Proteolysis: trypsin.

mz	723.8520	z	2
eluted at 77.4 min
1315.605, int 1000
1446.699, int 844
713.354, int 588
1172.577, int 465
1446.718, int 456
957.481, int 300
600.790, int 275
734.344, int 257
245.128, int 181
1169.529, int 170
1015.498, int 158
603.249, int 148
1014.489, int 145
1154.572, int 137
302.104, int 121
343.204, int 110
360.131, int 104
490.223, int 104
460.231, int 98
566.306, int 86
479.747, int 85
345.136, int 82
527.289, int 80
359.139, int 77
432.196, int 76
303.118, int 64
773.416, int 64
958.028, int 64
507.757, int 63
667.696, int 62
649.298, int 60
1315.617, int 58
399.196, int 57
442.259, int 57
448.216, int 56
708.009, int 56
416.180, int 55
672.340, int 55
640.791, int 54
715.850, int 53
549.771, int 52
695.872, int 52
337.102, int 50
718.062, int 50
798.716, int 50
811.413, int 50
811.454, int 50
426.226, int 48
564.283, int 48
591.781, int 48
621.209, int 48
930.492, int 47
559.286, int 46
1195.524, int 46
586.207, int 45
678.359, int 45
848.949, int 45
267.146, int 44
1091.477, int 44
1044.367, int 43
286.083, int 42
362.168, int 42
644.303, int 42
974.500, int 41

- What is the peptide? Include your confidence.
  KPGPFGEPFGWDL
Match confidence: 99%
Other contenders: none found

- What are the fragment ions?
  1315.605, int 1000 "b12"
1446.699, int 844 "p"
713.354, int 588 "b7"
1172.577, int 465 "unassigned"
1446.718, int 456 "unassigned"
957.481, int 300 "b9"
600.790, int 275 "b11 2+"
734.344, int 257 "y6"
245.128, int 181 "unassigned"
1169.529, int 170 "unassigned"
1015.498, int 158 "b10 iso1"
603.249, int 148 "internal PFGWD"
1014.489, int 145 "b10"
1154.572, int 137 "unassigned"
302.104, int 121 "unassigned"
343.204, int 110 "unassigned"
360.131, int 104 "unassigned"
490.223, int 104 "y4"
460.231, int 98 "unassigned"
566.306, int 86 "b6-H2O"
479.747, int 85 "unassigned"
345.136, int 82 "unassigned"
527.289, int 80 "b5"
359.139, int 77 "unassigned"
432.196, int 76 "unassigned"
303.118, int 64 "unassigned"
773.416, int 64 "unassigned"
958.028, int 64 "unassigned"
507.757, int 63 "b10 2+"
667.696, int 62 "unassigned"
649.298, int 60 "b12-H2O 2+"
1315.617, int 58 "unassigned"
399.196, int 57 "internal PGPF"
442.259, int 57 "unassigned"
448.216, int 56 "unassigned"
708.009, int 56 "unassigned"
416.180, int 55 "unassigned"
672.340, int 55 "unassigned"
640.791, int 54 "unassigned"
715.850, int 53 "unassigned"
549.771, int 52 "unassigned"
695.872, int 52 "unassigned"
337.102, int 50 "unassigned"
718.062, int 50 "unassigned"
798.716, int 50 "unassigned"
811.413, int 50 "unassigned"
811.454, int 50 "unassigned"
426.226, int 48 "unassigned"
564.283, int 48 "unassigned"
591.781, int 48 "b11-H2O 2+"
621.209, int 48 "unassigned"
930.492, int 47 "unassigned"
559.286, int 46 "unassigned"
1195.524, int 46 "unassigned"
586.207, int 45 "unassigned"
678.359, int 45 "unassigned"
848.949, int 45 "unassigned"
267.146, int 44 "unassigned"
1091.477, int 44 "unassigned"
1044.367, int 43 "unassigned"
286.083, int 42 "unassigned"
362.168, int 42 "unassigned"
644.303, int 42 "unassigned"
974.500, int 41 "unassigned"

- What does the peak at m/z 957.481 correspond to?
  At m/z 957.481: b9, corresponding to the first 9 residues (KPGPFGEPF), charge 1+.

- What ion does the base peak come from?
  The signal at m/z 1315.605 corresponds to b12, namely the first 12 residues (KPGPFGEPFGWD), charge 1+.

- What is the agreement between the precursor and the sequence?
  Calculation gives m/z 723.8563, hence an error of -5.9 ppm.

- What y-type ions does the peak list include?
  y4 and y6.